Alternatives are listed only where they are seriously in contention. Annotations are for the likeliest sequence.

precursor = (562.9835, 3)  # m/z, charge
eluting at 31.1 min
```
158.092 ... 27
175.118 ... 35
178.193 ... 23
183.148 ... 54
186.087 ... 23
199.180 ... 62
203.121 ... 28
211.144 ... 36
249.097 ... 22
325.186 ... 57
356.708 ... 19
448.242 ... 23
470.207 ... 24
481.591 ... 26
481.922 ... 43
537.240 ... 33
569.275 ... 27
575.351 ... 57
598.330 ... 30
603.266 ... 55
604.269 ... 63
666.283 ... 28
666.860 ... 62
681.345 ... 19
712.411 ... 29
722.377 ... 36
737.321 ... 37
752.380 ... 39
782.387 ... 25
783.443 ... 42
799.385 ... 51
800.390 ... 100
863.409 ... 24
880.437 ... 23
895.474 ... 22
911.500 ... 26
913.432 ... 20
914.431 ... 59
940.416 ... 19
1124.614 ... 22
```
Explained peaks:
175.118,y_1
575.351,y_5
712.411,y_6
356.708,y_6²⁺
783.443,y_7
911.500,y_8
1124.614,y_10
598.330,y_11²⁺
666.860,y_12²⁺
158.092,y_1-NH3
722.377,y_13-NH3²⁺
199.180,a_2
Leading candidate: LIQHANVQAHSSLIR
ID confidence: very high, 99%
Modified residues: none | Monoisotopic mass: 1685.9325 Da | Precursor error: -2.3 ppm | Explained intensity: 31% | Cleavages seen: 8 of 14 | Species: Homo sapiens | Observed mass: 1685.929 Da | Order not shown by the fragments: L1-Q3, N6-V7, S11-I14

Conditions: Sample organism: Homo sapiens. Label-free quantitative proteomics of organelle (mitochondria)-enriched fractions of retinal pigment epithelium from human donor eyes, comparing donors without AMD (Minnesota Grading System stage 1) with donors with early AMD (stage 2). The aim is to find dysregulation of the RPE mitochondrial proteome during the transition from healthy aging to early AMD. The sample: material: retinal pigment epithelium, organelle-enriched fraction; clinical group: early AMD (Minnesota Grading System stage 2). Enzymatic digestion was performed using trypsin. What were the spectra measured on? Orbitrap Fusion Lumos.